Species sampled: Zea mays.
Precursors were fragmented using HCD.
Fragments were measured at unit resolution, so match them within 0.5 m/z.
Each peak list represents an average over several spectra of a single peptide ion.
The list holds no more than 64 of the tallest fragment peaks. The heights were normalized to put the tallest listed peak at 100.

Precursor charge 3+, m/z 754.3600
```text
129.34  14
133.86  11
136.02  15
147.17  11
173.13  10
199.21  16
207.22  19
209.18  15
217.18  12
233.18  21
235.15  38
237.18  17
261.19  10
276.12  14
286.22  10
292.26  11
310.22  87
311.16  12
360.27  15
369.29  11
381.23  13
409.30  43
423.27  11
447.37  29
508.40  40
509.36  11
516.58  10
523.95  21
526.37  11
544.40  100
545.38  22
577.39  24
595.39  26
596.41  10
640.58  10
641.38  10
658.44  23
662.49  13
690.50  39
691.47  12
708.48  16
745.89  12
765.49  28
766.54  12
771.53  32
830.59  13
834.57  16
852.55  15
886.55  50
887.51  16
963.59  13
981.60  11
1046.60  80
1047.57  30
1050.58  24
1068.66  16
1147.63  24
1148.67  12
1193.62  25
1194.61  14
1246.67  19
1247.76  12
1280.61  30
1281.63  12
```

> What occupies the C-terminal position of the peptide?
That is lysine (K).

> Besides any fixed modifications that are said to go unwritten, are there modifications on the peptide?
Yes, the peptide bears carbamidomethylation on C13.

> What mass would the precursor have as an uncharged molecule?
In daltons, 2260.058, from (m/z − 1.00728) × 3.

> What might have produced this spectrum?
- TAHVVSIGSESFC(+57.02)DLNPHYK | 0.99

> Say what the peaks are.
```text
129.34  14 unassigned
133.86  11 unassigned
136.02  15 imm. Y
147.17  11 y_1
173.13  10 b_2
199.21  16 unassigned
207.22  19 unassigned
209.18  15 unassigned
217.18  12 unassigned
233.18  21 unassigned
235.15  38 unassigned
237.18  17 unassigned
261.19  10 unassigned
276.12  14 unassigned
286.22  10 unassigned
292.26  11 b_3-H2O or y_2-H2O
310.22  87 y_2 or b_3
311.16  12 unassigned
360.27  15 unassigned
369.29  11 unassigned
381.23  13 unassigned
409.30  43 b_4
423.27  11 unassigned
447.37  29 y_3
508.40  40 b_5
509.36  11 b_5 isotope
516.58  10 unassigned
523.95  21 y_8^2
526.37  11 unassigned
544.40  100 y_4
545.38  22 y_4 isotope
577.39  24 b_6-H2O
595.39  26 b_6
596.41  10 b_6 isotope
640.58  10 unassigned
641.38  10 unassigned
658.44  23 y_5
662.49  13 unassigned
690.50  39 b_7-H2O
691.47  12 b_7-H2O isotope
708.48  16 b_7
745.89  12 b_14^2
765.49  28 b_8
766.54  12 b_8 isotope
771.53  32 y_6
830.59  13 unassigned
834.57  16 unassigned
852.55  15 b_9
886.55  50 y_7
887.51  16 y_7 isotope
963.59  13 b_10-H2O
981.60  11 b_10
1046.60  80 y_8
1047.57  30 y_8 isotope
1050.58  24 b_11-H2O
1068.66  16 b_11
1147.63  24 unassigned
1148.67  12 unassigned
1193.62  25 y_9
1194.61  14 y_9 isotope
1246.67  19 unassigned
1247.76  12 unassigned
1280.61  30 y_10
1281.63  12 y_10 isotope
```

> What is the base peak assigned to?
m/z: 544.40 | Ion: y_4 | Description: the last 4 residues (PHYK), charge 1+

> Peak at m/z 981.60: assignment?
The ion b_10 gives the peak at m/z 981.60; it corresponds to the first 10 residues (TAHVVSIGSE), charge 1+.